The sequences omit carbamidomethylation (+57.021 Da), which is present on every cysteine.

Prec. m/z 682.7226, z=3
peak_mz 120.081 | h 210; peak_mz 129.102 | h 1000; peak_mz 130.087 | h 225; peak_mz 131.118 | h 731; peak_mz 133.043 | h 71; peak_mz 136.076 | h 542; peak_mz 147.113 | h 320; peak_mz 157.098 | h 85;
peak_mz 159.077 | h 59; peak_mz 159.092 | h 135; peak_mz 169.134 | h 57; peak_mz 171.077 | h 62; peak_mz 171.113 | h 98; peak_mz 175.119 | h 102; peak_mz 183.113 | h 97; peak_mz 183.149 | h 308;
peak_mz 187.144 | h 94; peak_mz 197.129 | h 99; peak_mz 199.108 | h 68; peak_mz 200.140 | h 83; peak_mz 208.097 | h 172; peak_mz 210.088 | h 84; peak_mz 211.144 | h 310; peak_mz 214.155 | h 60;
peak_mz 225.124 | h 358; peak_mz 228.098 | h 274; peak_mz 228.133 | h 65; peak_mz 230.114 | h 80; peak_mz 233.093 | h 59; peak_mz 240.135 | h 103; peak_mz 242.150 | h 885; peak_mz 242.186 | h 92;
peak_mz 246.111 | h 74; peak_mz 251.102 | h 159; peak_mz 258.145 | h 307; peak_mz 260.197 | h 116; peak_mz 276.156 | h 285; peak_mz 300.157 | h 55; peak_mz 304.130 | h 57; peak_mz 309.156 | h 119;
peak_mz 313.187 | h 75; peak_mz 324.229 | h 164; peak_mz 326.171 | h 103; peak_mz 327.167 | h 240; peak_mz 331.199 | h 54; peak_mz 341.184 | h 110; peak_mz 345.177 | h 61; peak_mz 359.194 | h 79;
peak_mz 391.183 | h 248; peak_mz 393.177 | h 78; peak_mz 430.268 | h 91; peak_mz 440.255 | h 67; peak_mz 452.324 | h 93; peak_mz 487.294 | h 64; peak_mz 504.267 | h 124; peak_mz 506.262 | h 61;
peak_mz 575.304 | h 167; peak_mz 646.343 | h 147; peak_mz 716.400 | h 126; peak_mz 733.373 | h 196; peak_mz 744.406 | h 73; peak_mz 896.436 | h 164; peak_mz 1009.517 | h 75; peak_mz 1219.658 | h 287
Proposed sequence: LQVGSTIKPLIYSAAIDEK, 99%
Modifications: none
Molecular formula: C93H156N22O29
Protein match: peptidoglycan glycosyltransferase (TDE_1741, Q73LX1)
Location: 450-468
Taxon: Treponema denticola
Residues whose order the peaks leave open: L1-Q2, V3-K8, P9-L10
Marked peaks:
  129.102 y1-H2O+
  130.087 y1-NH3+
  136.076 imm Y
  147.113 y1+
  214.155 a2+
  225.124 b2-NH3+
  228.098 internal-GST-H2O
  230.114 internal-SAA
  242.150 b2+
  246.111 internal-GST
  258.145 y2-H2O+
  276.156 y2+
  300.157 internal-AID
  324.229 internal-PLI
  345.177 internal-VGST
  359.194 internal-GSTI
  391.183 y3+
  393.177 internal-YSAA
  430.268 internal-STIK
  452.324 internal-IKPL
  487.294 internal-PLIY
  504.267 y4+
  575.304 y5+
  646.343 y6+
  733.373 y7+
  896.436 y8+
  1009.517 y9+
  1219.658 y11+

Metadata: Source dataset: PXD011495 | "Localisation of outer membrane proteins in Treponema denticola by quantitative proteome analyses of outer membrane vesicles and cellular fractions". Sampled organism(s): Treponema denticola ATCC 35405. The digestion used trypsin. Measured on Q Exactive (HCD).